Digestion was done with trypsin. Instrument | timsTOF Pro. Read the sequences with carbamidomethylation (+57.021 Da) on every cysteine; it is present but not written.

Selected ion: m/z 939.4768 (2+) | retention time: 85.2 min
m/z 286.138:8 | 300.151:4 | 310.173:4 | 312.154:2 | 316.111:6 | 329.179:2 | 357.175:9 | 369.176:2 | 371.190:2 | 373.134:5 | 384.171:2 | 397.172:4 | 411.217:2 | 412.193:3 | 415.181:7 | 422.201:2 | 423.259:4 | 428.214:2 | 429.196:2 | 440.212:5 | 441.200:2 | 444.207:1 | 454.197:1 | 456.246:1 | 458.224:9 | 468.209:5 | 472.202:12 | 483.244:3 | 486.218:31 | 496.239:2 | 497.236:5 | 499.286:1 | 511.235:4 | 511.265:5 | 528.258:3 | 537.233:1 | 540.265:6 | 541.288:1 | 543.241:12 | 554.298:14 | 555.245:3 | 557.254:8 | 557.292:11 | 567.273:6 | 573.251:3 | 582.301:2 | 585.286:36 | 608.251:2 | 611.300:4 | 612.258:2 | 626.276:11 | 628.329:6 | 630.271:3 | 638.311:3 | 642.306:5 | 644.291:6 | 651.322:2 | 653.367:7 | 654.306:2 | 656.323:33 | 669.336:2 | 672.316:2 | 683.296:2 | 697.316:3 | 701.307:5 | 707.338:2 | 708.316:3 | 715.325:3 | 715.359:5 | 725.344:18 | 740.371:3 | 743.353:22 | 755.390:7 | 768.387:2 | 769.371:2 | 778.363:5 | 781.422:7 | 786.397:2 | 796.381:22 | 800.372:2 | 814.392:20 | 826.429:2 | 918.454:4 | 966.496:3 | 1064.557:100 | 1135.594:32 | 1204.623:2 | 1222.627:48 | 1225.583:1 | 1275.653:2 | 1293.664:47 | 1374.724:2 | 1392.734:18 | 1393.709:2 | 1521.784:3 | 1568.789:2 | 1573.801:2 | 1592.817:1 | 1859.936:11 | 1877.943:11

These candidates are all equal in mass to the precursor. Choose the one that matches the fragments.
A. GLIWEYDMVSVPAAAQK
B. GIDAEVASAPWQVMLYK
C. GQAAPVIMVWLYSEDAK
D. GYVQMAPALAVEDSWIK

The answer is B. Matched b and y fragment ions: 0 for A, 20 for B, 0 for C and 0 for D.

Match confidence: almost certain, 99%
Annotated peaks: 286.138 = b3 | 310.173 = y2 | 316.111 = DAE internal | 329.179 = a4 | 357.175 = b4 | 371.190 = AEVA internal | 415.181 = DAEV internal | 423.259 = y3 | 429.196 = IDAE internal | 458.224 = a5 | 468.209 = b5-H2O | 486.218 = b5 | 511.265 = PWQV internal | 554.298 = y4 | 557.292 = a6 | 567.273 = b6-H2O | 585.286 = b6 | 628.329 = a7 | 638.311 = b7-H2O | 642.306 = PWQVM internal | 653.367 = y5 | 656.323 = b7 | 715.359 = a8 | 725.344 = b8-H2O | 743.353 = b8 | 755.390 = PWQVML internal | 781.422 = y6 | 786.397 = a9 | 796.381 = b9-H2O | 814.392 = b9 | 1064.557 = y8 | 1135.594 = y9 | 1204.623 = y10-H2O | 1222.627 = y10 | 1225.583 = b12 | 1275.653 = y11-H2O | 1293.664 = y11 | 1374.724 = y12-H2O | 1392.734 = y12 | 1521.784 = y13 | 1592.817 = y14 | 1877.943 = precursor